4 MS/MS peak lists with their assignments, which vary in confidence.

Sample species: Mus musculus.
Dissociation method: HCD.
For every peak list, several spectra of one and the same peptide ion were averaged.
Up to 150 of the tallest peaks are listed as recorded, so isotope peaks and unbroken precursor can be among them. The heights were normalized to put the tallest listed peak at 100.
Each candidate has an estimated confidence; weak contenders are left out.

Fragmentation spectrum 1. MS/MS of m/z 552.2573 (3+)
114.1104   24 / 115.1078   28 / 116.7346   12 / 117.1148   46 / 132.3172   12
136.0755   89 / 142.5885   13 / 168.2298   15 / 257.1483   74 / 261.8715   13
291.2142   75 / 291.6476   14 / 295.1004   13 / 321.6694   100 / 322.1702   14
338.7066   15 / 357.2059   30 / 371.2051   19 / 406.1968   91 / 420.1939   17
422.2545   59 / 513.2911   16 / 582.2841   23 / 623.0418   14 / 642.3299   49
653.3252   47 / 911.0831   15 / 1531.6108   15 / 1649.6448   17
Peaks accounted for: b(4)-H3PO4++ 321.6694 | imm Y 136.0755 | y(1) 291.2142 | b(3)-H3PO4++ 257.1483 | y(2) 422.2545 | b(4)-H3PO4 642.3299 | y(4) 653.3252 | reporter ion 117.1148 | reporter ion 115.1078 | reporter ion 114.1104 | y(3) 582.2841 | b(5)-H3PO4++ 371.2051 | b(5)++ 420.1939 | b(3)-H3PO4 513.2911 | y(3)++ 291.6476 | b(4)-H3PO4++ 13C 322.1702
Leading candidate: [iTRAQ4plex]-RET[Phospho]EVYAC[Carbamidomethyl]MK[iTRAQ4plex]
Conf.: 99%
Could also be: none in contention
Modified residues: an iTRAQ 4-plex tag on the N-terminus, phosphorylation on T3, carbamidomethylation on C8 and an iTRAQ 4-plex tag on K10 | Calculated monoisotopic mass: 1653.7500 Da | Share of listed intensity explained: 72%

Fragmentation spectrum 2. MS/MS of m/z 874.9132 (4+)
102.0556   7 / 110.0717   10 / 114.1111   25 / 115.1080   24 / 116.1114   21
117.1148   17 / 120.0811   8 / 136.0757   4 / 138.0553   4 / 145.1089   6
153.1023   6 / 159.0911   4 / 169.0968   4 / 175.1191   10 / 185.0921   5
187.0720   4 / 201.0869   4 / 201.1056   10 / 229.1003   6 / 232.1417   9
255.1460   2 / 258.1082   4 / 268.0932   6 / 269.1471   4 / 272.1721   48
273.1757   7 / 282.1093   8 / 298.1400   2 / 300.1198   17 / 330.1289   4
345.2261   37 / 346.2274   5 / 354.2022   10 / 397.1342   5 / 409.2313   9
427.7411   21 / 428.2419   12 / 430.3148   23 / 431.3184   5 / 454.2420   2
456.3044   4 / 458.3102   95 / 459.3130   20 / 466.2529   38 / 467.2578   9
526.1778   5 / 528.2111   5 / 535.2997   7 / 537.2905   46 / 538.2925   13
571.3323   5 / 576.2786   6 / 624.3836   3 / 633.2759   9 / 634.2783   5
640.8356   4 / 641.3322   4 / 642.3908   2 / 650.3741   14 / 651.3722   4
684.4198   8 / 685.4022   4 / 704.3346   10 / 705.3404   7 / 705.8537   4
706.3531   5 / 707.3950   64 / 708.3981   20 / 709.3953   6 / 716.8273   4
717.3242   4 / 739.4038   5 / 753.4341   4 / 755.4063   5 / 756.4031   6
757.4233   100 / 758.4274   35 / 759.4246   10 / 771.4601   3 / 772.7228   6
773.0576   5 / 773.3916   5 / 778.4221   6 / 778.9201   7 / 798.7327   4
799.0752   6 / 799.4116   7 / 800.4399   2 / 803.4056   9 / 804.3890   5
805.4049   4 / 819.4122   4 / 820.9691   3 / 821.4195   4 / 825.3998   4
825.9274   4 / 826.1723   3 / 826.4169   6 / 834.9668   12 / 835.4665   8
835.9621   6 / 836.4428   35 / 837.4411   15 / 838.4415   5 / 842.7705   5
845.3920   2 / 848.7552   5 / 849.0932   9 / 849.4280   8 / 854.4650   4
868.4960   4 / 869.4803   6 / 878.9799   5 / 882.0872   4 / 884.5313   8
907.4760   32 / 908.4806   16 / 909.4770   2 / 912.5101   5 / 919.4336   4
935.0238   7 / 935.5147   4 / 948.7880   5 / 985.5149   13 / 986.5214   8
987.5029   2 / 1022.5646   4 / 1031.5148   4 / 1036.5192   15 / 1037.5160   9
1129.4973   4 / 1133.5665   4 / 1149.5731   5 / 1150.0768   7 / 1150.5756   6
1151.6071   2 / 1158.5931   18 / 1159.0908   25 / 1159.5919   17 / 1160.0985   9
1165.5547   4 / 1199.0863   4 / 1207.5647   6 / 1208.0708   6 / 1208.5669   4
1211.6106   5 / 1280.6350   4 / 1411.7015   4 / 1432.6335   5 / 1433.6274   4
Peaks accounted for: b(6) 757.4233 | b(3) 458.3102 | y(7) 707.3950 | y(2) 272.1721 | y(5) 537.2905 | y(4) 466.2529 | b(2) 345.2261 | b(6) 13C 758.4274 | y(8) 836.4428 | y(9) 907.4760 | reporter ion 114.1111 | reporter ion 115.1080 | a(3) 430.3148 | reporter ion 116.1114 | y(7) 13C 708.3981 | b(3) 13C 459.3130 | int. PSD 300.1198 | reporter ion 117.1148 | y(9) 13C 908.4806 | y(8) 13C 837.4411 | y(10) 1036.5192 | y(6) 650.3741 | y(5) 13C 538.2925 | b(8) 985.5149 | b(13)++ 834.9668 | imm H 110.0717 | y(7)++ 354.2022 | b(6) 13C2 759.4246 | int. PM-CO 201.1056 | y(1) 175.1191 | y(10) 13C 1037.5160 | b(1) 232.1417 | y(3) 409.2313 | y(4) 13C 467.2578 | b(8) 13C 986.5214 | b(13)++ 13C 835.4665 | int. PSK[iTRAQ4plex]NI 684.4198 | int. PSD-H2O 282.1093 | imm E 102.0556 | y(2) 13C 273.1757 | b(12)++ 13C 778.9201 | b(12)++ 778.4221 | intact tag 145.1089 | b(13)++ 13C2 835.9621 | int. PM 229.1003 | y(7) 13C2 709.3953 | b(14)-H3PO4++ 869.4803 | y(8) 13C2 838.4415 | int. PSDPM 528.2111 | int. PSK[iTRAQ4plex]N 571.3323 | a(3) 13C 431.3184 | int. PS 185.0921 | b(2) 13C 346.2274 | int. EA 201.0869 | y(5)++ 269.1471 | y(6) 13C 651.3722 | y(8)-NH3 819.4122 | int. AEG 258.1082 | y(11) 1165.5547 | int. EEA 330.1289 | int. EG 187.0720 | b(5)-H2O 624.3836 | y(2)-NH3 255.1460 | b(5) 642.3908 | y(9)++ 454.2420 | y(9) 13C2 909.4770
Leading candidate: [iTRAQ4plex]-SLLPSDPMPSK[iTRAQ4plex]NIS[Phospho]LSS[Phospho]EEEAEGLAGHPR
Conf.: 35%
Could also be: [iTRAQ4plex]-SLLPSDPMPSK[iTRAQ4plex]NIS[Phospho]LS[Phospho]SEEEAEGLAGHPR [30%]; [iTRAQ4plex]-SLLPSDPMPSK[iTRAQ4plex]NISLS[Phospho]S[Phospho]EEEAEGLAGHPR [30%]
Positional isomers that this scan does not fully resolve.

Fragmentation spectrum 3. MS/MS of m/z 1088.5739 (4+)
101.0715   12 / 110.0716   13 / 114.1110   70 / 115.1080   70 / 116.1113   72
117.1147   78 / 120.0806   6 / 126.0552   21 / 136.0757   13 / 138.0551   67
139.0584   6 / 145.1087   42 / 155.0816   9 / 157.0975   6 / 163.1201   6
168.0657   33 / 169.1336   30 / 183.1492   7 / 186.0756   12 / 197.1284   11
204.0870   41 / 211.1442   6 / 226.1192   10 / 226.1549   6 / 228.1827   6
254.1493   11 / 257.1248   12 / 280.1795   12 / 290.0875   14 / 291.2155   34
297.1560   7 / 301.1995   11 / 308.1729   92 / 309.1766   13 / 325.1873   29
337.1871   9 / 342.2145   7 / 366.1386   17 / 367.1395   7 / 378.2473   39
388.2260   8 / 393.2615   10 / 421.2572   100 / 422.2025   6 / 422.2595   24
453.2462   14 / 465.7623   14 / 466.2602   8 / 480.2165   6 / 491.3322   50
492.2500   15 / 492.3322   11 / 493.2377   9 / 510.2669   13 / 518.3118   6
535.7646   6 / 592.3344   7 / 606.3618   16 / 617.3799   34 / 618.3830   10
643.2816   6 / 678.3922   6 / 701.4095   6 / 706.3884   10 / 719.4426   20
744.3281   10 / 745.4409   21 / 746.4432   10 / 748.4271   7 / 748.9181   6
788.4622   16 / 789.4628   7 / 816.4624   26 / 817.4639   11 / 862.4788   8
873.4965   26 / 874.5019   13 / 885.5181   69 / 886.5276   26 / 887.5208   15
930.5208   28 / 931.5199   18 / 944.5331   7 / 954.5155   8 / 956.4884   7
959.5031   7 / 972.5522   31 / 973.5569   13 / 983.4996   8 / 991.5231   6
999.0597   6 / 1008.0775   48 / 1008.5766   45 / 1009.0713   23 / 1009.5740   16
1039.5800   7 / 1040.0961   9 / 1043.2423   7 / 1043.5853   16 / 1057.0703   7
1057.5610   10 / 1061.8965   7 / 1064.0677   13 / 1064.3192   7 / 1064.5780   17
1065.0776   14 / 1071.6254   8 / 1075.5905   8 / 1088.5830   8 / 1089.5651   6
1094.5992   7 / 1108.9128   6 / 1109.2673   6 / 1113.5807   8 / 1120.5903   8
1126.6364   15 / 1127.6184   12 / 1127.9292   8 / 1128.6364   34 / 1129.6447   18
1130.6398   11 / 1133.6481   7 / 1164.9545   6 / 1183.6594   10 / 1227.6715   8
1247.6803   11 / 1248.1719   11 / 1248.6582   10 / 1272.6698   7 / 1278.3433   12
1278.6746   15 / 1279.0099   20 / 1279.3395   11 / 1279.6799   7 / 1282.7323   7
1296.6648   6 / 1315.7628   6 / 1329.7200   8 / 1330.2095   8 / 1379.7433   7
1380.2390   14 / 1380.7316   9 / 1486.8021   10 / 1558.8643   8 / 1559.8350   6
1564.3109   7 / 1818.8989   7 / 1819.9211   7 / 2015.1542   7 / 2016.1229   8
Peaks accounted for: b(2) 421.2572 | b(1) 308.1729 | reporter ion 117.1147 | reporter ion 116.1113 | reporter ion 114.1110 | reporter ion 115.1080 | y(7)-H3PO4 885.5181 | y(3) 491.3322 | y(17)-H3PO4++ 1008.0775 | y(17)-H3PO4++ 13C 1008.5766 | intact tag 145.1087 | y(2) 378.2473 | y(1) 291.2155 | y(10)-H3PO4 1128.6364 | b(4) 617.3799 | y(8)-H3PO4 972.5522 | int. PV-CO 169.1336 | int. PVQ 325.1873 | b(7) 930.5208 | y(7)-H3PO4 13C 886.5276 | b(6) 873.4965 | b(2) 13C 422.2595 | y(17)-H3PO4++ 13C2 1009.0713 | b(5) 745.4409 | y(5) 719.4426 | b(7) 13C 931.5199 | y(10)-H3PO4 13C 1129.6447 | prec-H3PO4++++ 13C2 1064.5780 | y(4) 606.3618 | y(6)-H3PO4 788.4622 | y(17)-H3PO4++ 13C3 1009.5740 | y(7)-H3PO4 13C2 887.5208 | b(9) 1126.6364 | y(7)++ 492.2500 | int. PVQQ 453.2462 | y(8)-H3PO4 13C 973.5569 | imm Y 136.0757 | b(6) 13C 874.5019 | prec-H3PO4++++ 1064.0677 | b(1) 13C 309.1766 | imm H 110.0716 | int. PVQQG 510.2669 | int. QQ 257.1248 | imm Q 101.0715 | a(1) 280.1795 | y(22)-H3PO4++ 1247.6803 | y(22)-H3PO4++ 13C 1248.1719 | int. GPV 254.1493 | y(10)-H3PO4 13C2 1130.6398 | y(3) 13C 492.3322 | int. PV 197.1284 | a(2) 393.2615 | b(5) 13C 746.4432 | b(4) 13C 618.3830 | y(22)-H3PO4++ 13C2 1248.6582 | b(10) 1183.6594 | y(17)++ 13C 1057.5610 | b(12)-NH3 13C 1380.7316 | int. GP 155.0816 | y(7) 983.4996 | y(9)-H3PO4 1071.6254 | prec++++ 1088.5830 | y(14)-H3PO4 1558.8643 | prec-H3PO4++++ 13C 1064.3192 | y(17)-H3PO4 2015.1542 | b(11) 1282.7323 | int. IP-CO 183.1492 | b(12)-NH3 1379.7433 | y(6)-H3PO4 13C 789.4628 | b(29)+++ 1094.5992 | int. GGDH 367.1395 | y(17)++ 1057.0703 | imm F 120.0806 | int. VG 157.0975 | y(8)++ 535.7646 | y(29)+++ 1108.9128 | b(3) 518.3118 | int. PK[iTRAQ4plex]SPF 701.4095 | int. IP 211.1442 | y(22)++ 1296.6648
Leading candidate: [iTRAQ4plex]-YIPVQQGPVGVNVTYGGDHIPK[iTRAQ4plex]SPFSVGVSPS[Phospho]LDLSK[iTRAQ4plex]
Conf.: 99%
Could also be: none in contention
Modified residues: an iTRAQ 4-plex tag on the N-terminus, an iTRAQ 4-plex tag on K22, phosphorylation on S32 and an iTRAQ 4-plex tag on K37 | Calculated monoisotopic mass: 4350.2667 Da | Share of listed intensity explained: 70%

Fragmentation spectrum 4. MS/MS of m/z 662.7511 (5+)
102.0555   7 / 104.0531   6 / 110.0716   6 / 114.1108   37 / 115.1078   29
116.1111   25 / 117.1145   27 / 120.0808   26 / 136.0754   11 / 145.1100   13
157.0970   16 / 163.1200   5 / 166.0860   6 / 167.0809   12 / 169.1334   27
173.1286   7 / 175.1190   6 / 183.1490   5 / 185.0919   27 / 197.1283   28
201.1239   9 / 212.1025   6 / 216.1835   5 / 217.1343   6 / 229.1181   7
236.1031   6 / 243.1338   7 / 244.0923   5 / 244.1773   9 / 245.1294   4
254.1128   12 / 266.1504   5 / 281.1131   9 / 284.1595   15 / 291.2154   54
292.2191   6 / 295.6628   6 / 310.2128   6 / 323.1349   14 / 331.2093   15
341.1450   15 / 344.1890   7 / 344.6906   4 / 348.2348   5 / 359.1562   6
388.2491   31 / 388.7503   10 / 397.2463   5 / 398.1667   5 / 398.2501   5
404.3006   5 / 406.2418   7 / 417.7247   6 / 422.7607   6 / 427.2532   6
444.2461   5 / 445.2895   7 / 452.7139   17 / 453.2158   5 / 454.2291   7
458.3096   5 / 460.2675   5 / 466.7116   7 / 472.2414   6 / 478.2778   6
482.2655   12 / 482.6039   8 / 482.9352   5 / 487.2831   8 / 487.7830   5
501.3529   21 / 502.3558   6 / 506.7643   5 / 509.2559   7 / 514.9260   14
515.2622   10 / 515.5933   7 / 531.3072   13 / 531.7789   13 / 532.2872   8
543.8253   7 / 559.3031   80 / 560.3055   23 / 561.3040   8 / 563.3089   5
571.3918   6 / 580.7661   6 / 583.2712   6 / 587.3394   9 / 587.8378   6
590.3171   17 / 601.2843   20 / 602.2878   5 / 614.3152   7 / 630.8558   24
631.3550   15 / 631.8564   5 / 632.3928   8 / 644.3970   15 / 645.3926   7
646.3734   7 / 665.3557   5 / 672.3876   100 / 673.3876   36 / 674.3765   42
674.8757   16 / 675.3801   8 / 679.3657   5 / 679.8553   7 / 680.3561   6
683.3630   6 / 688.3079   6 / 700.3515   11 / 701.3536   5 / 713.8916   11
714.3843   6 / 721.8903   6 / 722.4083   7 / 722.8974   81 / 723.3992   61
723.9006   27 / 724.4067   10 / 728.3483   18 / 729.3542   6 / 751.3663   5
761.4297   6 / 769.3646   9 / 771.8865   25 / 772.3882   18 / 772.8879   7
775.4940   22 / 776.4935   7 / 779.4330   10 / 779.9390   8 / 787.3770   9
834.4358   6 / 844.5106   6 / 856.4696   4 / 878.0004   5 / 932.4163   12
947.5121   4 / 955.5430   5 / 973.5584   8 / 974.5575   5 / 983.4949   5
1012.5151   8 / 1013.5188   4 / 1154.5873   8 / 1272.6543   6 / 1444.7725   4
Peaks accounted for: b(5) 672.3876 | y(11)-H3PO4++ 722.8974 | b(4) 559.3031 | y(11)-H3PO4++ 13C 723.3992 | y(1) 291.2154 | y(10)-H3PO4++ 674.3765 | reporter ion 114.1108 | b(5) 13C 673.3876 | y(4)++ 388.2491 | reporter ion 115.1078 | int. PV 197.1283 | reporter ion 117.1145 | int. SP 185.0919 | y(11)-H3PO4++ 13C2 723.9006 | int. PV-CO 169.1334 | y(11)++ 771.8865 | reporter ion 116.1111 | y(9)-H3PO4++ 630.8558 | b(4) 13C 560.3055 | y(4) 775.4940 | int. PSSSLE 601.2843 | y(11)++ 13C 772.3882 | y(10)-H3PO4++ 13C 674.8757 | int. SP-CO 157.0970 | y(9)-H3PO4++ 13C 631.3550 | int. VSP 284.1595 | b(2) 331.2093 | a(5) 644.3970 | y(11)+++ 514.9260 | a(4) 531.3072 | intact tag 145.1100 | int. SP-H2O 167.0809 | y(12)-H3PO4++ 779.4330 | y(4)++ 13C 388.7503 | y(11)-H3PO4++ 13C3 724.4067 | y(11)+++ 13C 515.2622 | int. SL 201.1239 | y(8)-H3PO4++ 587.3394 | b(1) 244.1773 | y(6)-H3PO4 973.5584 | y(12)-H3PO4++ 13C 779.9390 | y(10)-H3PO4++ 13C2 675.3801 | y(6)-H3PO4++ 487.2831 | b(4) 13C2 561.3040 | a(5) 13C 645.3926 | y(11)+++ 13C2 515.5933 | int. EV 229.1181 | y(7)-H3PO4++ 543.8253 | y(11)++ 13C2 772.8879 | int. SL-CO 173.1286 | imm E 102.0555 | int. LE 243.1338 | y(4) 13C 776.4935 | y(2) 406.2418 | int. PVL 310.2128 | y(5)-H3PO4++ 422.7607 | int. PSSS 359.1562 | y(5)-H3PO4 844.5106 | y(8)-H3PO4++ 13C 587.8378 | b(11) 1272.6543 | y(1) 13C 292.2191 | int. PSSSL 472.2414 | imm M 104.0531 | int. ML-CO 217.1343 | y(6)-H3PO4++ 13C 487.7830 | y(6)-H3PO4 13C 974.5575 | int. SPVL 397.2463 | int. VSP-H2O 266.1504 | int. PSSSLE 13C 602.2878 | a(1) 216.1835 | y(9)-H3PO4++ 13C2 631.8564 | b(7) 856.4696 | int. ML 245.1294
Leading candidate: [iTRAQ4plex]-VSPMLPSSSLEVSPVLPSSSLES[Phospho]PK[iTRAQ4plex]DK[iTRAQ4plex]
Conf.: 99%
Could also be: none in contention
Modified residues: an iTRAQ 4-plex tag on the N-terminus, phosphorylation on S23, an iTRAQ 4-plex tag on K25 and an iTRAQ 4-plex tag on K27 | Calculated monoisotopic mass: 3308.7192 Da | Share of listed intensity explained: 68%